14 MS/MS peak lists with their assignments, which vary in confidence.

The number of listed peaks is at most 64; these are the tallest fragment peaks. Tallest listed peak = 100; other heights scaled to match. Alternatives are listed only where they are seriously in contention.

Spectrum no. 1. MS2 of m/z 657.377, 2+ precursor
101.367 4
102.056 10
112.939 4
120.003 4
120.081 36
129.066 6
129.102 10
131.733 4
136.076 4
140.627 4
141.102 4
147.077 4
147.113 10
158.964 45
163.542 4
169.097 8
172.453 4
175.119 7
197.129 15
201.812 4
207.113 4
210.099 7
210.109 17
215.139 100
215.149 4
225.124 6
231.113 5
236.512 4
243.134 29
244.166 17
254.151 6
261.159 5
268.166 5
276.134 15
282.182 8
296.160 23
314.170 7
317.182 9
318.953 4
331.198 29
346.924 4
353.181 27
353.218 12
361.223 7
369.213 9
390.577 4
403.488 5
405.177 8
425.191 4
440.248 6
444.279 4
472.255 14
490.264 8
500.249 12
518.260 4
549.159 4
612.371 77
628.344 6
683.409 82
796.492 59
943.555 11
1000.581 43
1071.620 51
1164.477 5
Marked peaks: y1 147.113, y2 244.166, y3 331.198, y4 444.279, y6 612.371, y7 683.409, y8 796.492, y9 943.555, y10 1000.581, y11 1071.620, b2 243.134, b3 314.170, b5 518.260, y1-18 129.102, b2-18 225.124, b3-18 296.160, b4-18 353.181, b5-18 500.249, a1 102.056, a2 215.139, a5 490.264, internal AG 129.066, internal AP-28 141.102, internal AP 169.097, internal FI 261.159, internal AGF 276.134, internal IAP 282.182, internal IAPA 353.218, internal PAIS 369.213, immonium F 120.081
Peptide call: EIAGFIAPAISPK
Assignment confidence: confident, 99%
Measured neutral mass: 1312.739 Da

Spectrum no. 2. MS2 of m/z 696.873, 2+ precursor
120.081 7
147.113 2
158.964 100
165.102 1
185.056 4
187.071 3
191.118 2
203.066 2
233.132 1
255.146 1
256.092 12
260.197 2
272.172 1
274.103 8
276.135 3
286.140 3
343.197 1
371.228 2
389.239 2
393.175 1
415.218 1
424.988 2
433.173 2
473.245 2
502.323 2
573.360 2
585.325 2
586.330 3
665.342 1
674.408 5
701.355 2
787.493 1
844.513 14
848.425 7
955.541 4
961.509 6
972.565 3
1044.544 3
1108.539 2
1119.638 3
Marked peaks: y1 147.113, y2 260.197, y3 389.239, y4 502.323, y5 573.360, y6 674.408, y7 787.493, y8 844.513, y9 972.565, y10 1119.638, b2 203.066, b3 274.103, y3-18 371.228, y9-17 955.541, b2-18 185.056, b3-18 256.092, internal GITA 343.197, internal TAIE 415.218, immonium F 120.081
Peptide call: DSAFQGITAIEIK
Assignment confidence: confident, 99%
Measured neutral mass: 1391.731 Da

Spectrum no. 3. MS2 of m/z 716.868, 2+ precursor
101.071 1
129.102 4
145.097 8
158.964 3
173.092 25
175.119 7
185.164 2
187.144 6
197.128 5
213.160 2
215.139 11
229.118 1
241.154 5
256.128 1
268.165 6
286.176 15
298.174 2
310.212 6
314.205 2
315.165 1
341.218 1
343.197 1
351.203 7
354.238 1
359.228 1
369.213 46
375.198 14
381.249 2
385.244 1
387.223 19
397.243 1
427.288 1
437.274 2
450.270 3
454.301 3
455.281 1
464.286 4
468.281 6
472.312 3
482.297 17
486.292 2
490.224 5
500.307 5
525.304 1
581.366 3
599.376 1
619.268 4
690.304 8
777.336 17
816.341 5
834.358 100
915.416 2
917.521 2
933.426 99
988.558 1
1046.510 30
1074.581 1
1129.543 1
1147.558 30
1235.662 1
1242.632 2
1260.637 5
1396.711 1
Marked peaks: y1 175.119, y3 375.198, y4 490.224, y5 619.268, y6 690.304, y7 777.336, y8 834.358, y9 933.426, y10 1046.510, y11 1147.558, y12 1260.637, b2 173.092, b3 286.176, b4 387.223, b5 500.307, b6 599.376, y8-18 816.341, y9-18 915.416, y11-18 1129.543, y12-18 1242.632, b3-18 268.165, b4-18 369.213, b5-18 482.297, b6-18 581.366, a2 145.097, a4 359.228, a5 472.312, internal IV-28 185.164, internal LT-28 187.144, internal LT-18 197.128, internal IV 213.160, internal LT 215.139, internal TIV 314.205, internal VGSA 315.165, internal LTIV 427.288
Peptide call: TALTIVGSAEDAER
Assignment confidence: confident, 99%
Measured neutral mass: 1431.721 Da

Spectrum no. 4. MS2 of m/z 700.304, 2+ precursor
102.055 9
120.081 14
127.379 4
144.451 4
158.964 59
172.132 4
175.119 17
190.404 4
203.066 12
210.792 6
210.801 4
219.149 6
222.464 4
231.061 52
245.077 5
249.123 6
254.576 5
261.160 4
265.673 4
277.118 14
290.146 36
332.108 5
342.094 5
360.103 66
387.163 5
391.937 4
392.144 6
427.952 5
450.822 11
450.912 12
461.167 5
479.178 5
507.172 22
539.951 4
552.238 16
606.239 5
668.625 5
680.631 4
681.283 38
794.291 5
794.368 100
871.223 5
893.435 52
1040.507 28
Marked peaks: y1 175.119, y2 290.146, y4 552.238, y5 681.283, y6 794.368, y7 893.435, y8 1040.507, b2 231.061, b3 360.103, b4 507.172, b5 606.239, y3-18 387.163, b3-18 342.094, a2 203.066, a3 332.108, a4 479.178, internal DE 245.077, internal EF-28 249.123, internal EF 277.118, internal DEF 392.144, immonium E 102.055, immonium F 120.081
Peptide call: DDEFVLEFDDR
Assignment confidence: confident, 99%
Measured neutral mass: 1398.593 Da

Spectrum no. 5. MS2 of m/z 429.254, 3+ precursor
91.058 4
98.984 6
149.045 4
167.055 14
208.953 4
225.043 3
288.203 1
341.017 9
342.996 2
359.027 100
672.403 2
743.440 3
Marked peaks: y2 288.203
Peptide call: ALKAEVSLADIR
Assignment confidence: tentative, 60%
Other candidates: none of these - tentative, 40%
Measured neutral mass: 1284.740 Da

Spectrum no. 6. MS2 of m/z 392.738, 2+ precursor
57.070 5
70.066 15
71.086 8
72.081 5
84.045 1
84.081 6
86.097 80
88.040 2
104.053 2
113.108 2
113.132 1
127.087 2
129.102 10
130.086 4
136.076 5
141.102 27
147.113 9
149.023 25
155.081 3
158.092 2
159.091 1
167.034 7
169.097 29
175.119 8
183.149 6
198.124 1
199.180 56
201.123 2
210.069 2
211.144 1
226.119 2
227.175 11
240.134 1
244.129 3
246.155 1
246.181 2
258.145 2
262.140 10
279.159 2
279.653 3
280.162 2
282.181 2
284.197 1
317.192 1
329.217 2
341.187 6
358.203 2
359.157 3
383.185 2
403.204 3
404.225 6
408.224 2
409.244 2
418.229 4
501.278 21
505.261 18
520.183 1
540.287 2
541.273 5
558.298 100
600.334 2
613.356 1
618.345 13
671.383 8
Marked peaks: y1 175.119, y2 246.155, y3 317.192, y4 404.225, y5 501.278, y6 558.298, y6^2 279.653, y7 671.383, b2 227.175, b3 284.197, y1-17 158.092, y6-18 540.287, y6-17 541.273, a2 199.180, internal GP-28 127.087, internal GP 155.081, immonium P 70.066, immonium L/I 86.097
Peptide call: LIGPSAAR
Assignment confidence: confident, 99%
Measured neutral mass: 783.461 Da

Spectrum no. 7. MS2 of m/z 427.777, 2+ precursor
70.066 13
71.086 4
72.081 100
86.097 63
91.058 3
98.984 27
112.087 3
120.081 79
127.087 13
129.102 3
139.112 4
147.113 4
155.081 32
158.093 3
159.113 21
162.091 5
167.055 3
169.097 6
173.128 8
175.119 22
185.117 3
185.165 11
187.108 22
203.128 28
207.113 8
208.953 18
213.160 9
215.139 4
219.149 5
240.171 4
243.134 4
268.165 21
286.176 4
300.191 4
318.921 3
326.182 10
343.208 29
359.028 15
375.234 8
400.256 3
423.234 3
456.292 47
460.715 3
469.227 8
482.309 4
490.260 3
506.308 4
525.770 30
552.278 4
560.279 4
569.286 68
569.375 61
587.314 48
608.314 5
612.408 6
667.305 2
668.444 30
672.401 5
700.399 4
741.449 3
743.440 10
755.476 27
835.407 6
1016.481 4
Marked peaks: y1 175.119, y3 343.208, y4 456.292, y5 569.375, y6 668.444, y7 755.476, b2 187.108, b3 286.176, y1-17 158.093, y3-17 326.182, b2-18 169.097, b3-18 268.165, a2 159.113, internal VI-28 185.165, internal VI 213.160, internal SVI 300.191, immonium P 70.066, immonium V 72.081, immonium L/I 86.097, immonium R-17 112.087
Peptide call: VSVILPAR
Assignment confidence: confident, 99%
Measured neutral mass: 853.539 Da

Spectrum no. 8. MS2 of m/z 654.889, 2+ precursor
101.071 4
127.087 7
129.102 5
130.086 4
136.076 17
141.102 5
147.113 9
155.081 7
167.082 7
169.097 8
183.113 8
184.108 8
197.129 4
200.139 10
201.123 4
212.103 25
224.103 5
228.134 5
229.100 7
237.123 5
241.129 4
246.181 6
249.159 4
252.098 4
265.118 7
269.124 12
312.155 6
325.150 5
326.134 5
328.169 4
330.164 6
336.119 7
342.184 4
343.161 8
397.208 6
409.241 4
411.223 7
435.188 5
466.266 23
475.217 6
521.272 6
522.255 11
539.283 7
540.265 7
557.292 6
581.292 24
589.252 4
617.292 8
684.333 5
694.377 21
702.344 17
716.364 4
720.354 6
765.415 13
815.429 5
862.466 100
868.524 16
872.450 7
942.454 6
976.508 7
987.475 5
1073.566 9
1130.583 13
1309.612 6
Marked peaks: y1 147.113, y8 868.524, b2 197.129, b3 328.169, y1-18 129.102, y1-17 130.086, immonium Q 101.071
Peptide call: VPMLPVLIGNQK
Assignment confidence: fairly confident, 90%
Measured neutral mass: 1307.763 Da

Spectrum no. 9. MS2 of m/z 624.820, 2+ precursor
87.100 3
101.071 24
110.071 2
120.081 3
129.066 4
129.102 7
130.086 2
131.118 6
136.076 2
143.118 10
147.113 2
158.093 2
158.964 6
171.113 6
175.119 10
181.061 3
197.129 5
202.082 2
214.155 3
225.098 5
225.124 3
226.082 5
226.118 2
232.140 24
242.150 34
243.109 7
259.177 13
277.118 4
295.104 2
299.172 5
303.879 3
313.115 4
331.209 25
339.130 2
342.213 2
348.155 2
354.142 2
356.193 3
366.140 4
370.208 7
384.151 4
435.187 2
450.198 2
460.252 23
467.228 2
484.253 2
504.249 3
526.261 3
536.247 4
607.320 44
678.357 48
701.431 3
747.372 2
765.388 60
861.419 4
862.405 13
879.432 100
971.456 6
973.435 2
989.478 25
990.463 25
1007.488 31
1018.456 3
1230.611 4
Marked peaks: y1 175.119, y2 232.140, y3 331.209, y4 460.252, y5 607.320, y6 678.357, y7 765.388, y8 879.432, y9 1007.488, y9^2 504.249, b2 129.066, b3 242.150, b4 370.208, b5 484.253, y1-17 158.093, y7-18 747.372, y8-18 861.419, y8-17 862.405, y9-18 989.478, y9-17 990.463, b5-17 467.228, a2 101.071, a3 214.155, a4 342.213, internal GL-28 143.118, internal GL 171.113, internal NS 202.082, internal QN 243.109, internal FE 277.118, internal GLQ 299.172, internal AFE 348.155, internal LQN 356.193, internal SAFE 435.187, immonium F 120.081
Peptide call: AGLQNSAFEVGR
Assignment confidence: confident, 99%
Measured neutral mass: 1247.625 Da

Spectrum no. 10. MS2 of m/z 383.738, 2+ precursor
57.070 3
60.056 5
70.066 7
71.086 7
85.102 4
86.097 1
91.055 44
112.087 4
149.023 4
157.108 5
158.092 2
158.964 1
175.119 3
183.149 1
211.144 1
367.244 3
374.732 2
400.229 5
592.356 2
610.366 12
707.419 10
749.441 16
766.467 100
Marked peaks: y1 175.119, y4 400.229, y6 610.366, b3 367.244, b6 592.356, y1-18 157.108, y1-17 158.092, precursor-18^2 374.732, precursor 766.467, immonium P 70.066, immonium L/I 86.097, immonium R-17 112.087
Peptide call: RPIPAGR
Assignment confidence: fairly confident, 95%
Measured neutral mass: 765.461 Da

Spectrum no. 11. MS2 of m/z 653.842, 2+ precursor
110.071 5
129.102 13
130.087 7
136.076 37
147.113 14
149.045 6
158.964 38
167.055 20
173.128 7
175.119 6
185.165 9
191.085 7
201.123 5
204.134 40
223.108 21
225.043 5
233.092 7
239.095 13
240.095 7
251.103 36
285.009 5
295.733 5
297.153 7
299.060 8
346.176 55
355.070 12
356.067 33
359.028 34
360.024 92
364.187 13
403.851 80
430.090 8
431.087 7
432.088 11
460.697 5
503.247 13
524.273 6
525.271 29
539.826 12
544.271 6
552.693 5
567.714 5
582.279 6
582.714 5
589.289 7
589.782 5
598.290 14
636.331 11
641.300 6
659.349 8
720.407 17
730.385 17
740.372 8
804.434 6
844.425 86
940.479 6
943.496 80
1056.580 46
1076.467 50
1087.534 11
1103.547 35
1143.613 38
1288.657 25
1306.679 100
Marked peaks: y1 147.113, y2 204.134, y5 503.247, y6 659.349, y7 730.385, y8 844.425, y9 943.496, y10 1056.580, y11 1143.613, b2 251.103, b3 364.187, b7 804.434, b10 1103.547, y1-18 129.102, y1-17 130.087, b2-18 233.092, b3-18 346.176, a2 223.108, precursor 1306.679, internal SL-28 173.128, internal SL 201.123, immonium Y 136.076
Peptide call: YSLVNARPSDGK
Assignment confidence: confident, 99%
Measured neutral mass: 1305.669 Da

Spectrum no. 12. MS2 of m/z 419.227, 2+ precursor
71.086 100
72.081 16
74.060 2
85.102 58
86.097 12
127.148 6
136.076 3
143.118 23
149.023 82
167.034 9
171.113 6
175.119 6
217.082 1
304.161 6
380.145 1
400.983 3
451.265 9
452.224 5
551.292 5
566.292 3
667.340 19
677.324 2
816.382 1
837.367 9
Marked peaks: y1 175.119, y3 451.265, y4 566.292, y5 667.340, b2 171.113, a2 143.118, internal TDY 380.145, immonium V 72.081, immonium T 74.060, immonium L/I 86.097, immonium Y 136.076
Peptide call: AVTDYLR
Assignment confidence: confident, 99%
Measured neutral mass: 836.439 Da

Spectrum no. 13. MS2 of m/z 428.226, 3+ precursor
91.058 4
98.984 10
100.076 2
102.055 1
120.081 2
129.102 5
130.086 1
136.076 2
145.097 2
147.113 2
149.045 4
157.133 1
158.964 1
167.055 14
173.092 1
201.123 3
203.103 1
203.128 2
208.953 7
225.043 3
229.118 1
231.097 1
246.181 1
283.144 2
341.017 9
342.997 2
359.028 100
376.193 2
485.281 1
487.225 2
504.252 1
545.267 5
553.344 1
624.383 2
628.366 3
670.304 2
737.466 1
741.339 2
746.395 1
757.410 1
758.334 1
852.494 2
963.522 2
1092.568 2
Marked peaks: y1 147.113, y2 246.181, y5 553.344, y6 624.383, y7 737.466, y8 852.494, b2 173.092, y1-18 129.102, y1-17 130.086, y9-18 963.522, y10-18 1092.568, a2 145.097, immonium E 102.055
Peptide call: ATEEDLAHVAVK
Assignment confidence: fairly confident, 90%
Measured neutral mass: 1281.656 Da

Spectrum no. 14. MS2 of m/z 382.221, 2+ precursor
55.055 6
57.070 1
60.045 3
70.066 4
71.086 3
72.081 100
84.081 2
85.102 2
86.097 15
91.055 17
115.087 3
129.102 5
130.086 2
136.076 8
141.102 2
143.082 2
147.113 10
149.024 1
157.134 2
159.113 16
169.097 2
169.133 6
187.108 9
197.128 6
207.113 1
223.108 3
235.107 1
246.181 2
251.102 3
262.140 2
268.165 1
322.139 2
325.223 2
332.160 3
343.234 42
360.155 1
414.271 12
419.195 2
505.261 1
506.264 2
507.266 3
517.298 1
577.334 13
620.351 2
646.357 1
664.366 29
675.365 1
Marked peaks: y1 147.113, y2 246.181, y3 343.234, y4 414.271, y5 577.334, y6 664.366, b2 187.108, y1-18 129.102, y1-17 130.086, y3-18 325.223, y6-18 646.357, b2-18 169.097, b3-18 332.160, a2 159.113, internal PV-28 169.133, internal PV 197.128, internal YA-28 207.113, internal SY-28 223.108, internal YA 235.107, internal SY 251.102, internal APV 268.165, internal SYA 322.139, internal SYAP 419.195, immonium S 60.045, immonium P 70.066, immonium V 72.081, immonium K-17 84.081, immonium Y 136.076
Peptide call: VSYAPVK
Assignment confidence: confident, 99%
Measured neutral mass: 762.427 Da

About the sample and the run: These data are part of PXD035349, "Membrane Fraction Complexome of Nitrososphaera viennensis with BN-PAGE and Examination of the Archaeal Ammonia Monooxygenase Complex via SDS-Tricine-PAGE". Sample organism: Nitrososphaera viennensis EN76. Proteins were cut into peptides with trypsin. MS used: Q Exactive HF. The software merged each recognised isotope cluster into one peak at charge 1.